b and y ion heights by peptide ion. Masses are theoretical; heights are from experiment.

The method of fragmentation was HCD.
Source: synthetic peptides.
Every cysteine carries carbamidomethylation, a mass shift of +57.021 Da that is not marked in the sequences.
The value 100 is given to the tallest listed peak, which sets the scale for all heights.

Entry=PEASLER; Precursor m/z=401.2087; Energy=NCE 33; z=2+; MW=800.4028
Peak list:
1) 175.12 ... 63 = y1
2) 227.10 ... 33 = b2
3) 298.14 ... 4 = b3
4) 417.25 ... 4 = y3
5) 504.28 ... 18 = y4
6) 575.31 ... 99 = y5
7) 704.36 ... 100 = y6

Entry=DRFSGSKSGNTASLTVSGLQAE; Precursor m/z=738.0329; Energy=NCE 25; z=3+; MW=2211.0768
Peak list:
1) 148.06 ... 51 = y1
2) 219.10 ... 73 = y2
3) 347.16 ... 23 = y3
4) 604.29 ... 10 = y6
5) 704.84 ... 21 = b14^2
6) 755.37 ... 24 = b15^2
7) 804.41 ... 11 = y8
8) 804.90 ... 42 = b16^2
9) 848.42 ... 22 = b17^2
10) 876.93 ... 100 = b18^2
11) 933.47 ... 44 = b19^2
12) 997.50 ... 55 = b20^2
13) 1033.02 ... 25 = b21^2

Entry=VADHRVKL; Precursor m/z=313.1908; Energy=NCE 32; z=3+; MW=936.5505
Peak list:
1) 132.10 ... 33 = y1
2) 171.11 ... 10 = b2
3) 260.20 ... 15 = y2
4) 326.72 ... 100 = y5^2
5) 419.75 ... 11 = y7^2
6) 515.37 ... 57 = y4
7) 579.30 ... 10 = b5
8) 652.43 ... 68 = y5
9) 767.45 ... 12 = y6

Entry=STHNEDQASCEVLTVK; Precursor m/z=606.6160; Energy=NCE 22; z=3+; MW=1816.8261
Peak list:
1) 147.11 ... 18 = y1
2) 189.09 ... 2 = b2
3) 246.18 ... 13 = y2
4) 326.15 ... 3 = b3
5) 342.63 ... 9 = b6^2
6) 344.72 ... 1 = y6^2
7) 347.23 ... 35 = y3
8) 406.66 ... 42 = b7^2
9) 424.73 ... 42 = y7^2
10) 440.19 ... 3 = b4
11) 442.18 ... 68 = b8^2
12) 460.31 ... 30 = y4
13) 468.25 ... 71 = y8^2
14) 485.70 ... 37 = b9^2
15) 503.77 ... 19 = y9^2
16) 559.38 ... 35 = y5
17) 565.71 ... 6 = b10^2
18) 567.79 ... 4 = y10^2
19) 569.23 ... 7 = b5
20) 630.23 ... 18 = b11^2
21) 679.77 ... 15 = b12^2
22) 684.26 ... 18 = b6
23) 688.42 ... 64 = y6
24) 736.31 ... 9 = b13^2
25) 786.83 ... 5 = b14^2
26) 812.32 ... 35 = b7
27) 815.38 ... 1 = y14^2
28) 836.37 ... 3 = b15^2
29) 848.45 ... 95 = y7
30) 883.35 ... 46 = b8
31) 935.49 ... 100 = y8
32) 970.39 ... 13 = b9
33) 1006.52 ... 30 = y9
34) 1134.58 ... 1 = y10
35) 1259.46 ... 3 = b11

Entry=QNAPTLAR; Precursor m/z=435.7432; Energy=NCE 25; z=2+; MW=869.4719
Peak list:
1) 175.12 ... 7 = y1
2) 243.11 ... 17 = b2
3) 246.16 ... 21 = y2
4) 279.17 ... 84 = y5^2
5) 314.15 ... 15 = b3
6) 314.69 ... 11 = y6^2
7) 359.24 ... 13 = y3
8) 460.29 ... 21 = y4
9) 557.34 ... 100 = y5
10) 628.38 ... 39 = y6
11) 742.42 ... 9 = y7

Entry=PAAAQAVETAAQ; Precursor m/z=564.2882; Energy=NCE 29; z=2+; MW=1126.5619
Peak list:
1) 147.08 ... 100 = y1
2) 169.10 ... 3 = b2
3) 218.11 ... 52 = y2
4) 240.13 ... 6 = b3
5) 289.15 ... 5 = y3
6) 311.17 ... 8 = b4
7) 390.20 ... 6 = y4
8) 439.23 ... 15 = b5
9) 510.27 ... 26 = b6
10) 519.24 ... 6 = y5
11) 609.34 ... 25 = b7
12) 618.31 ... 1 = y6
13) 738.38 ... 16 = b8
14) 839.43 ... 12 = b9
15) 910.46 ... 13 = b10
16) 981.50 ... 10 = b11

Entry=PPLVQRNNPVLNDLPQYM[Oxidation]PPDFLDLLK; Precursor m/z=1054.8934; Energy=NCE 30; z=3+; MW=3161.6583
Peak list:
1) 147.11 ... 9 = y1
2) 195.11 ... 1 = b2
3) 260.20 ... 9 = y2
4) 308.20 ... 6 = b3
5) 373.28 ... 8 = y3
6) 407.27 ... 5 = b4
7) 460.26 ... 9 = b8^2
8) 488.31 ... 6 = y4
9) 508.79 ... 5 = b9^2
10) 529.30 ... 7 = y9^2
11) 535.32 ... 1 = b5
12) 558.32 ... 19 = b10^2
13) 601.39 ... 4 = y5
14) 602.82 ... 1 = y10^2
15) 614.86 ... 12 = b11^2
16) 671.88 ... 10 = b12^2
17) 729.40 ... 100 = b13^2
18) 748.46 ... 10 = y6
19) 785.94 ... 28 = b14^2
20) 796.91 ... 35 = y13^2
21) 805.47 ... 1 = b7
22) 834.47 ... 3 = b15^2
23) 853.45 ... 1 = y14^2
24) 863.49 ... 2 = y7
25) 898.49 ... 9 = b16^2
26) 919.51 ... 13 = b8
27) 960.54 ... 8 = y8
28) 980.03 ... 4 = b17^2
29) 1053.54 ... 8 = b18^2
30) 1057.59 ... 75 = y9
31) 1115.63 ... 7 = b10
32) 1204.63 ... 11 = y10
33) 1228.72 ... 6 = b11
34) 1342.76 ... 2 = b12
35) 1367.69 ... 7 = y11
36) 1457.79 ... 19 = b13
37) 1570.87 ... 14 = b14
38) 1592.80 ... 8 = y13

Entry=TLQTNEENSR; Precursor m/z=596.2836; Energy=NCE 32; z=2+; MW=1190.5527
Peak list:
1) 175.12 ... 6 = y1
2) 215.14 ... 36 = b2
3) 262.15 ... 11 = y2
4) 343.20 ... 12 = b3
5) 376.19 ... 16 = y3
6) 444.25 ... 1 = b4
7) 489.22 ... 8 = y8^2
8) 505.24 ... 30 = y4
9) 634.28 ... 25 = y5
10) 748.32 ... 36 = y6
11) 849.37 ... 100 = y7
12) 977.43 ... 85 = y8

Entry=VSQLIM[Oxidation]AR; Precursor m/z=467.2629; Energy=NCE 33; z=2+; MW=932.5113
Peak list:
1) 175.12 ... 82 = y1
2) 187.11 ... 70 = b2
3) 246.16 ... 26 = y2
4) 253.64 ... 9 = y4^2
5) 315.17 ... 14 = b3
6) 393.19 ... 58 = y3
7) 506.28 ... 100 = y4
8) 619.36 ... 86 = y5
9) 747.42 ... 46 = y6
10) 834.45 ... 51 = y7